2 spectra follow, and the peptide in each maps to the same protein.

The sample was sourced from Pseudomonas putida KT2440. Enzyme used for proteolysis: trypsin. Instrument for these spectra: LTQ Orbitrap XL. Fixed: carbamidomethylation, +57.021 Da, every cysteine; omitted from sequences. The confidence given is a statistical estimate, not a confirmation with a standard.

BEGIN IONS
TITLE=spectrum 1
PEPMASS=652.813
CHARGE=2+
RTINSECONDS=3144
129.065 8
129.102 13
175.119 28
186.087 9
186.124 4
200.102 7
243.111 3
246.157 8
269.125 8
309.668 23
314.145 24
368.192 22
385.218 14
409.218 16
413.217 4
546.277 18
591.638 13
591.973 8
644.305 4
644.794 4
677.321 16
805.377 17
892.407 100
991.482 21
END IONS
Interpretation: AGANVSQMHYAR - secure
Matched peaks:
129.065,b2
175.119,y1
186.087,internal-AN
200.102,b3
243.111,internal-GAN
246.157,y2
314.145,b4
385.218,a5
409.218,y3
413.217,b5
546.277,y4
644.305,prec-NH3^2+
677.321,y5
805.377,y6
892.407,y7
991.482,y8

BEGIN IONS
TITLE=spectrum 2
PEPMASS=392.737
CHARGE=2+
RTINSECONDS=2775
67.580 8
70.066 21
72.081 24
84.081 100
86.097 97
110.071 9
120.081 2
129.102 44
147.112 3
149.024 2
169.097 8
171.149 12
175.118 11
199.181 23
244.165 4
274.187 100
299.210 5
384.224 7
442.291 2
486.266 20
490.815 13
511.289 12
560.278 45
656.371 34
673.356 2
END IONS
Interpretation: KGLPDVR - secure
Matched peaks:
70.066,immonium P
72.081,immonium V
84.081,immonium K-NH3
86.097,immonium L/I
169.097,b2-NH3
175.118,y1
274.187,y2
299.210,b3
384.224,prec-NH3^2+
486.266,y4
511.289,b5
656.371,y6

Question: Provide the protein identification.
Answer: Phosphomethylpyrimidine synthase (thiC, Q88DA5).

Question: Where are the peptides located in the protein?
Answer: KGLPDVR (83-89), AGANVSQMHYAR (135-146).

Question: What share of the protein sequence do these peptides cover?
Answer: They cover 3% of the protein, 19 of its 626 residues.